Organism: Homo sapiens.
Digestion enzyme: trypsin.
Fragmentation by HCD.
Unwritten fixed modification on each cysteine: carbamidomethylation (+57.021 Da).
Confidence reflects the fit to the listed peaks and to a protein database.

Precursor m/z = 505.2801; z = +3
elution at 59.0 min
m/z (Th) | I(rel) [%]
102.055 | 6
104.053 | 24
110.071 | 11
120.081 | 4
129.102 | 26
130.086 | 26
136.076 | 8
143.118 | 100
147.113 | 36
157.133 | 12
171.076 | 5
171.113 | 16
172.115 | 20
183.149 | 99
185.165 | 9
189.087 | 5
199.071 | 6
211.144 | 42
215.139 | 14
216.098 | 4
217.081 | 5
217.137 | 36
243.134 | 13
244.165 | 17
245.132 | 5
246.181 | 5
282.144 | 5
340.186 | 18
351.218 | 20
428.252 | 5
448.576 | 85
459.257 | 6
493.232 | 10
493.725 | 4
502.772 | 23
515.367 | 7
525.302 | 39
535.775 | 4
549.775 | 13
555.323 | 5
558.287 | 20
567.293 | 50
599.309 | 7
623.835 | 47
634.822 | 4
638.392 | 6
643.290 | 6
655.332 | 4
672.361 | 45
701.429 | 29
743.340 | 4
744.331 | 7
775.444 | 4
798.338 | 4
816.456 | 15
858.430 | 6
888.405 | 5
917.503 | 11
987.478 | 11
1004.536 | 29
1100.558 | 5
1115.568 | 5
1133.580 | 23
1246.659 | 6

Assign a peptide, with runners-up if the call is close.
1) GIPLESTDGERLVK, confident, 99%

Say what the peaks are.
mz,ion
147.11,y1 +K
246.18,y2 +V
515.37,y4 +RL
701.43,y6 +GE
351.22,y6(2+)
816.46,y7 +D
917.50,y8 +T
459.26,y8(2+)
1004.54,y9 +S
502.77,y9(2+)
1133.58,y10 +E
567.29,y10(2+)
1246.66,y11 +L
623.84,y11(2+)
672.36,y12(2+) +P
448.58,y12(3+)
171.11,b2 +GI
634.82,b12(2+)
129.10,y1-H2O
130.09,y1-NH3
1115.57,y10-H2O
558.29,y10-H2O(2+)
143.12,a2
171.08,int(ST-H2O)
183.15,int(IP-CO)
189.09,int(ST)
199.07,int(ES-H2O)
211.14,int(IP)
215.14,int(LE-CO)
217.08,int(ES)
243.13,int(LE)
340.19,int(PLE)
643.29,int(PLESTD)
102.06,E immonium